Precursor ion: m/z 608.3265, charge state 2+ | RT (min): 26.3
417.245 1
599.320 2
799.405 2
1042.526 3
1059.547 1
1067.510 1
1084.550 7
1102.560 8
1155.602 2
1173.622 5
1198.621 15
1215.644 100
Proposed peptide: REREVEERL (confidence 90%)
PTMs: none
Elemental formula: C49H86N18O18
Calculated mass: 1214.6367 Da
Precursor mass error: +1.4 ppm
Cleavages seen: 3 of 8
Protein: Eukaryotic translation initiation factor 4B (EIF4B, P23588)
Position in protein: 372-380
Residues the ladder does not order: E2-E6, E7-R8
Annotation: 417.25 (y3), 1059.55 (y8), 799.41 (b6), 1084.55 (b8), 1042.53 (y8-17), 1067.51 (b8-17), 599.32 (parent-18^2), 1215.64 (parent)

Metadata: Taxon: Homo sapiens. Sample conditions: material: primary tumor tissue (large intestine); clinical group: colorectal adenocarcinoma; extract: HLA class I peptides (W6/32 immunoprecipitation). Protease treatment was omitted before the peptides were measured. Instrument: Orbitrap Ascend.